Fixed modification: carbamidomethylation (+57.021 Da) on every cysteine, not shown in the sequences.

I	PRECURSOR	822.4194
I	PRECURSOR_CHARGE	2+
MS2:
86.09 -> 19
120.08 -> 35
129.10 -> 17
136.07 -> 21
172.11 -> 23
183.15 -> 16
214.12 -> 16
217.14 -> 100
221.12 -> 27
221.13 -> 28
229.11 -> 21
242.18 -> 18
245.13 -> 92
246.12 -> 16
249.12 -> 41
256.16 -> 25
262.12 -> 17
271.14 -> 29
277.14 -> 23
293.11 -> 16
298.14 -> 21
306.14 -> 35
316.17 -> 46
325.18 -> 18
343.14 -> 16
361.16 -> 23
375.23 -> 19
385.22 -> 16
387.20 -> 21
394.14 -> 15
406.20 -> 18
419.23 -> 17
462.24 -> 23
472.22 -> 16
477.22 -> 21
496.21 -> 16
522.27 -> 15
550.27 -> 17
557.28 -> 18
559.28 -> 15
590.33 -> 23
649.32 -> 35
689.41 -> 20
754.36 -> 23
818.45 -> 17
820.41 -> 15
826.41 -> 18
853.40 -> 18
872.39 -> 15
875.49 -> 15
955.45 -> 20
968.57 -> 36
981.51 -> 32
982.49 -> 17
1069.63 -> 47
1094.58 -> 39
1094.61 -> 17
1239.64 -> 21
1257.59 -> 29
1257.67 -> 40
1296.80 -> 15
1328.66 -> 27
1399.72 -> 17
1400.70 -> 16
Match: MLAAYLYEVSQLKD
Reliability: secure, 99%
Modifications: none | Chemical formula: C75H118N16O23S | Share of listed intensity explained: 33% | Protein: Cytosolic non-specific dipeptidase (CNDP2, Q96KP4) | Location: 462-475 | Species: Homo sapiens | Precursor neutral mass: 1642.824 Da | Order not shown by the fragments: M1-L2, A4-Y5, V9-Q11, L12-D14
Peaks accounted for: 375.23 -> y3, 981.51 -> y8, 1094.58 -> y9, 1328.66 -> y11, 1399.72 -> y12, 245.13 -> b2, 316.17 -> b3, 550.27 -> b5, 826.41 -> b7, 955.45 -> b8, 1239.64 -> y10-H2O, 217.14 -> a2, 522.27 -> a5, 406.20 -> internal LYE, 86.09 -> imm(L/I), 136.07 -> imm(Y)

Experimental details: The sample originates from Homo sapiens. Sample details: material: induced pluripotent stem cells; strain: 32R1-P32. Proteins were digested with trypsin. Data were collected on TripleTOF 5600.